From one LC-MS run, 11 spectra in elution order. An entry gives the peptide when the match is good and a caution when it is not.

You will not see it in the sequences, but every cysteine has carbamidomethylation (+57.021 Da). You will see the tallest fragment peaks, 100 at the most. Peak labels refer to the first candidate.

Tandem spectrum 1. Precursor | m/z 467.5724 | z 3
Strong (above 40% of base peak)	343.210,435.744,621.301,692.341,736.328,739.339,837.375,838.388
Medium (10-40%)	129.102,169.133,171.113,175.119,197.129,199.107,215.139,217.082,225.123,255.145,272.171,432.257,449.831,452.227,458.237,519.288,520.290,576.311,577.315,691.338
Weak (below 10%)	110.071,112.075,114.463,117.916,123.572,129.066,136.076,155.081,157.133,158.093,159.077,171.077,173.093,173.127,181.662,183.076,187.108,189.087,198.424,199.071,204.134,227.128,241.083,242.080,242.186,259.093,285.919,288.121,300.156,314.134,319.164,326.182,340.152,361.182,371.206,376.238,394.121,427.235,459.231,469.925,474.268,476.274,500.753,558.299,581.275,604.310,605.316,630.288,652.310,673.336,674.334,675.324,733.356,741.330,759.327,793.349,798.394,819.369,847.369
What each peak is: 110.071 = imm(H) | 129.102 = y1-H2O | 187.108 = y2-NH3 | 189.087 = a2 | 199.071 = b2-H2O | 204.134 = y2 | 217.082 = b2 | 288.121 = b3 | 319.164 = y3 | 500.753 = y9²⁺ | 630.288 = y6 | 741.330 = y7-H2O | 759.327 = y7
Putative peptide: TDALLKEHSSDGK
Estimated confidence: 90%
Backbone bonds with an ion: 7 of 12 | Species: Mycobacterium tuberculosis | Observed mass: 1399.695 Da
Likely interfering peptide: PTDYDAPR, charge 2, m/z 467.72; its peaks: 175.119 = y1 | 199.107 = b2 | 272.171 = y2 | 314.134 = b3 | 343.210 = y3 | 458.237 = y4 | 621.301 = y5 | 736.328 = y6 | 837.375 = y7

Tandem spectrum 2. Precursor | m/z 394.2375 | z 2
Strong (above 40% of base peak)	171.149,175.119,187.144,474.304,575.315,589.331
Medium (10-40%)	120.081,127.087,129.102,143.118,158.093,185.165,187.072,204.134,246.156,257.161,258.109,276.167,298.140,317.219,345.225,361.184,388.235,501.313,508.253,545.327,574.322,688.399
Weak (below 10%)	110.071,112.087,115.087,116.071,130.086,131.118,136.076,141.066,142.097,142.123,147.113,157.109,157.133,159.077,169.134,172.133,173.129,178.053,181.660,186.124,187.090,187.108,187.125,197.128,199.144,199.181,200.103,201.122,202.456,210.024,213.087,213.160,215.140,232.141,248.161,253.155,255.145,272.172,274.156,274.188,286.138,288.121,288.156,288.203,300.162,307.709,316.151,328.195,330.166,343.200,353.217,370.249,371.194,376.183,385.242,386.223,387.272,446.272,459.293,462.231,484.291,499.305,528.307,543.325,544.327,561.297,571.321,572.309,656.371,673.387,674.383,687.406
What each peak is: 112.087 = imm(R-NH3) | 157.109 = y1-H2O | 158.093 = y1-NH3 | 171.149 = a2 | 175.119 = y1 | 199.144 = b2 | 257.161 = y2-NH3 | 274.188 = y2 | 298.140 = int DSI-H2O | 316.151 = int DSI | 370.249 = y3-NH3 | 387.272 = y3 | 474.304 = y4 | 571.321 = y5-H2O | 572.309 = y5-NH3 | 589.331 = y5 | 688.399 = y6
Putative peptide: VVDSIVR
Estimated confidence: 99%
Backbone bonds with an ion: 6 of 6 | Species: Mycobacterium tuberculosis | Observed mass: 786.460 Da
Likely interfering peptide: TLDAAIGK, charge 2, m/z 394.73; its peaks: 147.113 = y1 | 204.134 = y2 | 215.140 = b2 | 317.219 = y3 | 330.166 = b3 | 459.293 = y5 | 574.322 = y6 | 687.406 = y7

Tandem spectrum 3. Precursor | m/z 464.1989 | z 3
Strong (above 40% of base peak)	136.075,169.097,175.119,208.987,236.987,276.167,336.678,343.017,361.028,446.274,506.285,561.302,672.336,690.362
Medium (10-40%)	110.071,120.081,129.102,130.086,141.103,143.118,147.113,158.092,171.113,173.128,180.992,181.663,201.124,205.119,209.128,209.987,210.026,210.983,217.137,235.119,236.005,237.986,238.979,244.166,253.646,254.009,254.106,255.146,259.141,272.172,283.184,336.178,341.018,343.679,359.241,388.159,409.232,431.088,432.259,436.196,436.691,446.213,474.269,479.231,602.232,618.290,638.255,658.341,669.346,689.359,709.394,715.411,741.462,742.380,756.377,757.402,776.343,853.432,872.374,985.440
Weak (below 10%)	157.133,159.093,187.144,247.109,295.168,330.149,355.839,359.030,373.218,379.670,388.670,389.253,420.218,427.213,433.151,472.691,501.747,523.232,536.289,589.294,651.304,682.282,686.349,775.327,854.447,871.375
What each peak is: 110.071 = imm(H) | 158.092 = y1-NH3 | 159.093 = imm(W) | 175.119 = y1 | 388.159 = y6²⁺ | 472.691 = y7-NH3²⁺ | 523.232 = y4 | 638.255 = y5 | 775.327 = y6
Putative peptide: NDLSWHDCTSR
Estimated confidence: 90%
Backbone bonds with an ion: 4 of 10 | Species: Mycobacterium tuberculosis | Observed mass: 1389.575 Da
Likely interfering peptide: QEHSHVGGGLPSYPHPR, charge 4, m/z 464.48; its peaks: 272.172 = y2 | 409.232 = y3 | 506.285 = y4 | 669.346 = y5 | 756.377 = y6 | 853.432 = y7

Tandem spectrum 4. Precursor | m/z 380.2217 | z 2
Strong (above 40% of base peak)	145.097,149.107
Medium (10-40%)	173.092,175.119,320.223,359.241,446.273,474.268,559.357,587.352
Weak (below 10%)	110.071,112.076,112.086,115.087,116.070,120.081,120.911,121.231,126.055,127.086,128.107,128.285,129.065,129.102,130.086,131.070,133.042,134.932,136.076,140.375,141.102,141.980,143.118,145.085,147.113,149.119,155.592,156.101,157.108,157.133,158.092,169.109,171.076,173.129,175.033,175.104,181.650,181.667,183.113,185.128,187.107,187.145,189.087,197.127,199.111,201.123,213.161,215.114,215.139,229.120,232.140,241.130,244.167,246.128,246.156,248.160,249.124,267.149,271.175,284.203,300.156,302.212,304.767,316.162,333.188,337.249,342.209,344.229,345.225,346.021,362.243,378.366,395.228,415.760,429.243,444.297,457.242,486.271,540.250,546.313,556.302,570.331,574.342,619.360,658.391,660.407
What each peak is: 112.086 = imm(R-NH3) | 145.097 = a2 | 157.108 = y1-H2O | 158.092 = y1-NH3 | 173.092 = b2 | 175.119 = y1 | 246.156 = y2 | 300.156 = int ALD | 359.241 = y3 | 457.242 = y4-NH3 | 474.268 = y4 | 570.331 = y5-NH3 | 587.352 = y5 | 658.391 = y6
Putative peptide: TALDLAR
Estimated confidence: 99%
Backbone bonds with an ion: 6 of 6 | Species: Mycobacterium tuberculosis | Observed mass: 758.429 Da

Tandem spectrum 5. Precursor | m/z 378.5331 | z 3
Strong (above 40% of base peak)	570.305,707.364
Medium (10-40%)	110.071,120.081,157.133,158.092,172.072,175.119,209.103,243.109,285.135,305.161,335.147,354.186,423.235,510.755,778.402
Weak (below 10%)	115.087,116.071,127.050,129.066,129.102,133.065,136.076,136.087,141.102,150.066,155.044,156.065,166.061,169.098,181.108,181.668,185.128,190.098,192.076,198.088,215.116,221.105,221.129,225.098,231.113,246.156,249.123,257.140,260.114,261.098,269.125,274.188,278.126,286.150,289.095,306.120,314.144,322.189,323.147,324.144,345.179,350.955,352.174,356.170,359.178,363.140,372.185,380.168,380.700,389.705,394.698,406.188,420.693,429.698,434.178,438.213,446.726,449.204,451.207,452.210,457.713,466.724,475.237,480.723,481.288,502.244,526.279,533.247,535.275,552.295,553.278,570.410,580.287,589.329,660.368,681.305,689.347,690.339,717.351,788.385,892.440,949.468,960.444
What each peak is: 110.071 = imm(H) | 120.081 = imm(F) | 129.066 = int AG | 157.133 = a2 | 158.092 = y1-NH3 | 172.072 = int GN | 175.119 = y1 | 181.108 = int AH-CO | 185.128 = b2 | 209.103 = int AH | 221.129 = int FT-CO | 231.113 = int FT-H2O | 243.109 = int AGN | 249.123 = int FT | 257.140 = int HF-CO | 285.135 = int HF | 305.161 = y2-NH3 | 314.144 = int AGNA | 322.189 = y2 | 323.147 = int NAH | 345.179 = y5-H2O²⁺ | 354.186 = y5²⁺ | 356.170 = int AHF | 380.168 = int GNAH | 380.700 = y6-H2O²⁺ | 389.705 = y6²⁺ | 423.235 = y3 | 438.213 = y7-NH3²⁺ | 446.726 = y7²⁺ | 466.724 = y8-NH3²⁺ | 475.237 = y8²⁺ | 502.244 = y9-NH3²⁺ | 510.755 = y9²⁺ | 552.295 = y4-H2O | 553.278 = y4-NH3 | 570.305 = y4 | 689.347 = y5-H2O | 690.339 = y5-NH3 | 707.364 = y5 | 778.402 = y6 | 892.440 = y7 | 949.468 = y8
Putative peptide: LAGNAHFTFR
Estimated confidence: 99%
Backbone bonds with an ion: 9 of 9 | Species: Mycobacterium tuberculosis | Observed mass: 1132.577 Da

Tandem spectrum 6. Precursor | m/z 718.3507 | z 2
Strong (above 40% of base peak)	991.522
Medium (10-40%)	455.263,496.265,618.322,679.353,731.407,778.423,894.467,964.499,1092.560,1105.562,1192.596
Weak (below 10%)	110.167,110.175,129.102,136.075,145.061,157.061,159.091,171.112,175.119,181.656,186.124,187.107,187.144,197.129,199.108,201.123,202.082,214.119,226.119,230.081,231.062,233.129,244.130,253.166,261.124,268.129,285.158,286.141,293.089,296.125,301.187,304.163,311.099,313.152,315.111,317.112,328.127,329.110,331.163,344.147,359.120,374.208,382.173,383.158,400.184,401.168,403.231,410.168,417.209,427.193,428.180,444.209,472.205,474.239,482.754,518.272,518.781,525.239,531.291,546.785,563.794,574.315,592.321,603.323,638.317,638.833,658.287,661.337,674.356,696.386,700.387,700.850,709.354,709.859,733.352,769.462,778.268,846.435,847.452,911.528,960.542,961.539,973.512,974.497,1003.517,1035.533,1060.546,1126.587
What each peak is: 129.102 = y1-H2O | 159.091 = imm(W) | 231.062 = b2 | 286.141 = int DIG | 301.187 = y3 | 344.147 = b3 | 383.158 = b4-H2O | 401.168 = b4 | 444.209 = a5 | 455.263 = y5 | 472.205 = b5 | 474.239 = y9-NH3²⁺ | 482.754 = y9²⁺ | 518.272 = y10²⁺ | 546.785 = y11²⁺ | 592.321 = y6 | 603.323 = y12²⁺ | 658.287 = b6 | 661.337 = y7-H2O | 679.353 = y7 | 709.354 = parent-H2O²⁺ | 709.859 = parent-H2O²⁺ iso1 | 778.423 = y8 | 964.499 = y9 | 1035.533 = y10 | 1092.560 = y11
Putative peptide: DDIGAWVSHPGGPK
Estimated confidence: 99%
Backbone bonds with an ion: 9 of 13 | Species: Mycobacterium tuberculosis | Observed mass: 1434.687 Da
Likely interfering peptide: SGVSNPYLSQVER, charge 2, m/z 718.36; its peaks: 145.061 = b2 | 175.119 = y1 | 244.130 = b3 | 304.163 = y2 | 331.163 = b4 | 403.231 = y3 | 531.291 = y4 | 618.322 = y5 | 731.407 = y6 | 894.467 = y7 | 991.522 = y8 | 1105.562 = y9 | 1192.596 = y10

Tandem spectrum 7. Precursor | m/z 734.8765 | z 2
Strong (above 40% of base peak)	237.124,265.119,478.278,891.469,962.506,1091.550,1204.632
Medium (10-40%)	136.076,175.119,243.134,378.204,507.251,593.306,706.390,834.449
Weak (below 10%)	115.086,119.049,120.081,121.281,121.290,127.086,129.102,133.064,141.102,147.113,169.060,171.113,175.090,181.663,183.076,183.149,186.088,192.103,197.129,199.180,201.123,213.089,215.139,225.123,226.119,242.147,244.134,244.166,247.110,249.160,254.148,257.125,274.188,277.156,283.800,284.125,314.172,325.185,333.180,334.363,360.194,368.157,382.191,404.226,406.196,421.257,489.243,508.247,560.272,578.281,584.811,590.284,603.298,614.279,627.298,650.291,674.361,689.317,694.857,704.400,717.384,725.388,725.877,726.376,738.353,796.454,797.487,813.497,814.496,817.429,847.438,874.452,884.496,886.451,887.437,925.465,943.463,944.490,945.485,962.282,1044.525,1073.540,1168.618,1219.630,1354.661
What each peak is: 120.081 = imm(F) | 136.076 = imm(Y) | 175.119 = y1 | 186.088 = int GQ | 215.139 = int LE-CO | 225.123 = int LE-H2O | 237.124 = a2 | 243.134 = int LE | 247.110 = b2-H2O | 249.160 = int YL-CO | 257.125 = int AGQ | 265.119 = b2 | 274.188 = y2 | 277.156 = int YL | 314.172 = int LEA | 360.194 = b3-H2O | 378.204 = b3 | 404.226 = y3-NH3 | 406.196 = int YLE | 421.257 = y3 | 478.278 = y4 | 507.251 = b4 | 560.272 = b5-H2O | 578.281 = b5 | 593.306 = y5 | 706.390 = y6 | 725.877 = parent-H2O²⁺ | 726.376 = parent-H2O²⁺ iso1 | 817.429 = y7-NH3 | 834.449 = y7 | 874.452 = y8-NH3 | 891.469 = y8 | 944.490 = y9-H2O | 945.485 = y9-NH3 | 962.506 = y9 | 1073.540 = y10-H2O | 1091.550 = y10 | 1204.632 = y11
Putative peptide: TYLEAGQIDGFVR
Estimated confidence: 99%
Backbone bonds with an ion: 11 of 12 | Species: Mycobacterium tuberculosis | Observed mass: 1467.738 Da

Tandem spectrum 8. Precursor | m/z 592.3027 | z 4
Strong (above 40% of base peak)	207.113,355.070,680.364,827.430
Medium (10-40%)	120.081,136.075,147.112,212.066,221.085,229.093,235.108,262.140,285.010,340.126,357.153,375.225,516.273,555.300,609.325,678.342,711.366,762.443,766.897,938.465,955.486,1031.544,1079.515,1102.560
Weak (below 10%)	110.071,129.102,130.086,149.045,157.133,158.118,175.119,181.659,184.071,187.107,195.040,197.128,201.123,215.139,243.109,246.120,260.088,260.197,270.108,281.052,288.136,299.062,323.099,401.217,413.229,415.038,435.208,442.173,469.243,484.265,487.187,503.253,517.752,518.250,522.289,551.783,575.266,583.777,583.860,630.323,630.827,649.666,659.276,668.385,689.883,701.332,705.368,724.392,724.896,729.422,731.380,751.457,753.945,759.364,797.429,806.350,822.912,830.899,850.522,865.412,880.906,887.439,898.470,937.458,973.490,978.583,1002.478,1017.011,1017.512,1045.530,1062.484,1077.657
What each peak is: 110.071 = imm(H) | 129.102 = y1-H2O | 130.086 = y1-NH3 | 136.075 = imm(Y) | 147.112 = y1 | 207.113 = a2 | 235.108 = b2 | 260.088 = int SGD | 260.197 = y2 | 270.108 = int PGD | 503.253 = int PYEL | 516.273 = y9²⁺ | 630.323 = y17³⁺ | 678.342 = y19³⁺ | 711.366 = y20³⁺ | 731.380 = y13²⁺ | 762.443 = y6 | 766.897 = y14²⁺ | 887.439 = b9-H2O | 973.490 = y18²⁺ | 1017.011 = y19²⁺ | 1017.512 = y19²⁺ iso1 | 1031.544 = y9
Putative peptide: AYVSGDLQAHGVHPGDPYELLK
Estimated confidence: 90%
Backbone bonds with an ion: 10 of 21 | Species: Mycobacterium tuberculosis | Observed mass: 2365.182 Da
Likely interfering peptide: MQDNWGFTELAAHTR, charge 3, m/z 592.94; its peaks: 175.119 = y1 | 413.229 = y3 | 484.265 = y4 | 555.300 = y5 | 668.385 = y6 | 797.429 = y7 | 898.470 = y8 | 1102.560 = y10

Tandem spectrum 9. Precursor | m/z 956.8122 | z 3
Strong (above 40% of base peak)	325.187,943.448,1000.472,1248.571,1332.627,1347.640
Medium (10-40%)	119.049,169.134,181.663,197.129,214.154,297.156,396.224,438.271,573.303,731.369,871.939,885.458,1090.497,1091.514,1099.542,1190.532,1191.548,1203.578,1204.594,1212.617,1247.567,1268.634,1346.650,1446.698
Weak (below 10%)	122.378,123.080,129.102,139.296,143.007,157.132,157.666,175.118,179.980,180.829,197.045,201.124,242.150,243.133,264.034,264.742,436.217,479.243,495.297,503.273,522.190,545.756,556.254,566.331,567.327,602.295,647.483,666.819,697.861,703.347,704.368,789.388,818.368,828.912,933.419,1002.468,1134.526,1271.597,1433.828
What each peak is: 169.134 = int PV-CO | 175.118 = y1 | 197.129 = int PV | 214.154 = int QL-CO | 242.150 = int QL | 243.133 = int LE | 325.187 = int PVQ | 438.271 = int PVQL | 479.243 = b9-H2O²⁺ | 545.756 = b10²⁺ | 573.303 = y5 | 602.295 = b11²⁺ | 666.819 = b12²⁺ | 731.369 = y7 | 789.388 = b7 | 828.912 = b15²⁺ | 885.458 = b16²⁺ | 943.448 = y9 | 1000.472 = y10 | 1090.497 = b10 | 1099.542 = y11 | 1203.578 = b11 | 1212.617 = y12 | 1268.634 = b12-CH4SO | 1332.627 = b12 | 1347.640 = b26²⁺
Putative peptide: RPSGMLM(ox)SVDLEPVQLVGPDGTPTAER
Estimated confidence: 55%
Not ruled out: RPSGM(ox)LMSVDLEPVQLVGPDGTPTAER 30%
These differ only in where the modification sits.
Species: Mycobacterium tuberculosis | Observed mass: 2867.415 Da

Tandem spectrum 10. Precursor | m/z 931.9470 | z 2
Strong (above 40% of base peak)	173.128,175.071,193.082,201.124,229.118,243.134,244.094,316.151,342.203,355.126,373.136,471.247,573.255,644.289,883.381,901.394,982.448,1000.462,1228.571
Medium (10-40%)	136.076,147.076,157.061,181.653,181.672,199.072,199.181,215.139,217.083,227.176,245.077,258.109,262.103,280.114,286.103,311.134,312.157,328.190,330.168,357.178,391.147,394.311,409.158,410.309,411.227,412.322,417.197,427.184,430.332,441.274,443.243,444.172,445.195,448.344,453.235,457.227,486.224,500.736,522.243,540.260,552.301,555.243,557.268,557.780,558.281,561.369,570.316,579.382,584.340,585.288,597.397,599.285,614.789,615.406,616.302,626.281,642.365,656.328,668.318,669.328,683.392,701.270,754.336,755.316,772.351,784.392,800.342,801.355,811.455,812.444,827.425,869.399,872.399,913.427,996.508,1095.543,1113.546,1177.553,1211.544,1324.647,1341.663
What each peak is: 173.128 = a2 | 175.071 = y2-H2O | 193.082 = y2 | 201.124 = b2 | 262.103 = y3-H2O | 280.114 = y3 | 312.157 = int LES-H2O | 316.151 = b3 | 328.190 = int VID | 330.168 = int LES | 342.203 = int EVI | 355.126 = int DEQ-H2O | 357.178 = int QEV | 373.136 = int DEQ | 391.147 = y4-H2O | 409.158 = y4 | 417.197 = a4 | 427.184 = b4-H2O | 441.274 = int VIDL | 444.172 = int DEQA | 445.195 = b4 | 457.227 = int EVID | 471.247 = int DLLE | 486.224 = int IDEQ | 522.243 = y5 | 555.243 = b5-H2O | 573.255 = b5 | 626.281 = b6-H2O | 644.289 = b6 | 754.336 = b7-H2O | 755.316 = b7-NH3 | 772.351 = b7 | 883.381 = b8-H2O | 901.394 = b8 | 982.448 = b9-H2O | 1000.462 = b9 | 1095.543 = b10-H2O | 1113.546 = b10 | 1211.544 = b11-NH3 | 1228.571 = b11 | 1324.647 = b12-NH3 | 1341.663 = b12
Putative peptide: SIDEQAQEVIDLLESSS
Estimated confidence: 99%
Backbone bonds with an ion: 14 of 16 | Species: Mycobacterium tuberculosis | Observed mass: 1861.879 Da

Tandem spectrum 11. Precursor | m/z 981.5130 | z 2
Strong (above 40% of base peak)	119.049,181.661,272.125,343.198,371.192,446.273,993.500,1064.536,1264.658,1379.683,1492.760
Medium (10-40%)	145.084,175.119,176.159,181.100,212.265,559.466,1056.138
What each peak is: 175.119 = y1 | 272.125 = b3 | 343.198 = a4 | 371.192 = b4 | 446.273 = y4 | 993.500 = y9 | 1064.536 = y10 | 1264.658 = y12 | 1379.683 = y13 | 1492.760 = y14
Putative peptide: GVDVVLDSLAGEFVDASLR
Estimated confidence: 99%
Backbone bonds with an ion: 9 of 18 | Species: Mycobacterium tuberculosis | Observed mass: 1961.011 Da

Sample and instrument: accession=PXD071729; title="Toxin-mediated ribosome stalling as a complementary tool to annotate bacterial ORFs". The specimen is from Mycobacterium tuberculosis H37Rv. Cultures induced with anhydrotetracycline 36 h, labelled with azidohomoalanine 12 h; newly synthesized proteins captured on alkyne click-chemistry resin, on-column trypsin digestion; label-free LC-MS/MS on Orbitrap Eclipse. Enzyme: trypsin. Data were collected on Orbitrap Eclipse.